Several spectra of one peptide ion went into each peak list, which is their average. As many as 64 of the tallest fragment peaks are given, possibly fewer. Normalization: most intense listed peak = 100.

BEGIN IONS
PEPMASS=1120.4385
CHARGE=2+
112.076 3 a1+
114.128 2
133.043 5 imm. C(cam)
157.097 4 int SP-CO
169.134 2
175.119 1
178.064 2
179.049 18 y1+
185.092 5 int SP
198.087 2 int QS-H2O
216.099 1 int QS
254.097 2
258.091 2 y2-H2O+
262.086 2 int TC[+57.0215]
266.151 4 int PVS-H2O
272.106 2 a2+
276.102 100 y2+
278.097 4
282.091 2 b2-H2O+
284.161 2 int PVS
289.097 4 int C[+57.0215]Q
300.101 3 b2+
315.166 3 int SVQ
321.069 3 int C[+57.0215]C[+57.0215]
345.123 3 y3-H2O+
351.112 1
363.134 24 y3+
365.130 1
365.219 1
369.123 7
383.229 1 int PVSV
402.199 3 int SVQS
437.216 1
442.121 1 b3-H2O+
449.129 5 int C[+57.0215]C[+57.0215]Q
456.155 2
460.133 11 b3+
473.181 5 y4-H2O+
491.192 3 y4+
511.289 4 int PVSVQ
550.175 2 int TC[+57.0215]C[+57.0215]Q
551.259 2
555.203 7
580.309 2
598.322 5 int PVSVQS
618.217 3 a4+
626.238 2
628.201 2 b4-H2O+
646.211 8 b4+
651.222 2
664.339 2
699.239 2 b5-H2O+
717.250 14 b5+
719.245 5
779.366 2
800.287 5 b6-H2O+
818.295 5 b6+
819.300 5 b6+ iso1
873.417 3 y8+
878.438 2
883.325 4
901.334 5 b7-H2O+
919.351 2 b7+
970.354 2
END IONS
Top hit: [+42.0106]-PC[+57.0215]C[+57.0215]WATTC[+57.0215]C[+57.0215]QPVSVQSPC[+57.0215]
Confidence: 0.99
Next best: none
Modifications: acetylation on the N-terminus, carbamidomethylation on C2, carbamidomethylation on C3, carbamidomethylation on C8, carbamidomethylation on C9 and carbamidomethylation on C18
Formula: C90H138N26O31S5
Theoretical neutral mass: 2238.8625 Da
Share of listed intensity explained: 83%
Bond coverage: 11 of 17

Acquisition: The sample was prepared from Homo sapiens. Fragment ions were generated by HCD.